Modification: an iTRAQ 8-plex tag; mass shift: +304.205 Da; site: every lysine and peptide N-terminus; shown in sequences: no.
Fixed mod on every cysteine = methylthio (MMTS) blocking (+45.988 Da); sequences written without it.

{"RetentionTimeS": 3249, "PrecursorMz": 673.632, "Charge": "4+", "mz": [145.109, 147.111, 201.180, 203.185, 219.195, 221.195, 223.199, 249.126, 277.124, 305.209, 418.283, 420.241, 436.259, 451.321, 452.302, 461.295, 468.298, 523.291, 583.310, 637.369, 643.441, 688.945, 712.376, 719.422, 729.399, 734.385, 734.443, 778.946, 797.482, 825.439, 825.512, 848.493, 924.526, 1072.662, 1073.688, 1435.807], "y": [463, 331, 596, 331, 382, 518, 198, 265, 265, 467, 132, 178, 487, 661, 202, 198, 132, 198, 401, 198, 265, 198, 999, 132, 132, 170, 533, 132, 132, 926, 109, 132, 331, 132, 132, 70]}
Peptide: MFEIVFEDPKIPGEK
Confidence: 99%
Lower-ranked matches: n/a
Formula: C104[13C]21H199N26[15N]3O33S | Calculated mass: 2690.5121 Da | Matched intensity: 37% | Backbone bonds with an ion: 7 of 14 | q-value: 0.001 | From protein: Bifunctional glutamate/proline--tRNA ligase (EPRS1, P07814) | Organism: Homo sapiens | Measured neutral mass: 2690.499 Da
Peak annotations: b(1) = 436.259; y(1) = 451.321; y(7)^2+ = 688.945; b(3) = 712.376; y(4) = 734.443; b(4) = 825.439; b(5) = 924.526

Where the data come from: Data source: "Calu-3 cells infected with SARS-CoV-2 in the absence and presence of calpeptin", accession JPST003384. The sample derives from Homo sapiens. Sample details: strain: Calu-3; material: cells. Peptides were generated by digestion with trypsin. The experiment used TripleTOF 5600 as its mass spectrometer.